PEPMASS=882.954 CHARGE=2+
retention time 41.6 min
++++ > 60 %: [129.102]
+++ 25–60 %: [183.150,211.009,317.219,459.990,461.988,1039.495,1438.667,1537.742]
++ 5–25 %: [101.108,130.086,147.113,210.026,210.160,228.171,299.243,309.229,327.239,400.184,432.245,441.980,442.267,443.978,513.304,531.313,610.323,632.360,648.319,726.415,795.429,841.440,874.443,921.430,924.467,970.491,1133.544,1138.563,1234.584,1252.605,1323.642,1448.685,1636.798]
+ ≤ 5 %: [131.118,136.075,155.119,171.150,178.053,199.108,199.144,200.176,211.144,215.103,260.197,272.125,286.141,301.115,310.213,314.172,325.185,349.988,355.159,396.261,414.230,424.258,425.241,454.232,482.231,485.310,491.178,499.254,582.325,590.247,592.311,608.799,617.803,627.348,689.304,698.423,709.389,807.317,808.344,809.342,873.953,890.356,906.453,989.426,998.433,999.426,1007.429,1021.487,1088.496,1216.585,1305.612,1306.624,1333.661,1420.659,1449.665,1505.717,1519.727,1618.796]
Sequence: KVVDANVDEYTVDGLK (0.99)
Modified residues: none | Explained intensity: 73% | Cleavages seen: 15 of 15 | Residues the ladder does not order: none
Ions assigned:
m/z 101.108: a1+
m/z 129.102: y1-H2O+
m/z 130.086: y1-NH3+
m/z 136.075: imm Y
m/z 147.113: y1+
m/z 171.150: int VV-CO
m/z 199.144: int VV
m/z 200.176: a2+
m/z 210.160: b2-H2O+
m/z 211.144: b2-NH3+
m/z 215.103: int VD
m/z 228.171: b2+
m/z 260.197: y2+
m/z 272.125: int VDG
m/z 286.141: int VDA
m/z 299.243: a3+
m/z 301.115: int DAN
m/z 309.229: b3-H2O+
m/z 310.213: b3-NH3+
m/z 314.172: int VVD
m/z 317.219: y3+
m/z 327.239: b3+
m/z 400.184: int VDAN
m/z 414.230: y4-H2O+
m/z 424.258: b4-H2O+
m/z 425.241: b4-NH3+
m/z 432.245: y4+
m/z 442.267: b4+
m/z 485.310: a5+
m/z 513.304: b5+
m/z 531.313: y5+
m/z 608.799: b11-H2O++
m/z 610.323: b6-NH3+
m/z 617.803: b11++
m/z 627.348: b6+
m/z 632.360: y6+
m/z 698.423: a7+
m/z 709.389: b7-NH3+
m/z 726.415: b7+
m/z 795.429: y7+
m/z 841.440: b8+
m/z 873.953: p-H2O++
m/z 874.443: p-NH3++
m/z 906.453: y8-H2O+
m/z 924.467: y8+
m/z 970.491: b9+
m/z 1021.487: y9-H2O+
m/z 1039.495: y9+
m/z 1133.544: b10+
m/z 1138.563: y10+
m/z 1216.585: b11-H2O+
m/z 1234.584: b11+
m/z 1252.605: y11+
m/z 1306.624: y12-NH3+
m/z 1323.642: y12+
m/z 1333.661: b12+
m/z 1420.659: y13-H2O+
m/z 1438.667: y13+
m/z 1448.685: b13+
m/z 1505.717: b14+
m/z 1519.727: y14-H2O+
m/z 1537.742: y14+
m/z 1618.796: b15+
m/z 1636.798: y15+

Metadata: Digestion of the proteins employed trypsin. Tandem mass spectra were obtained on Q Exactive by means of HCD fragmentation.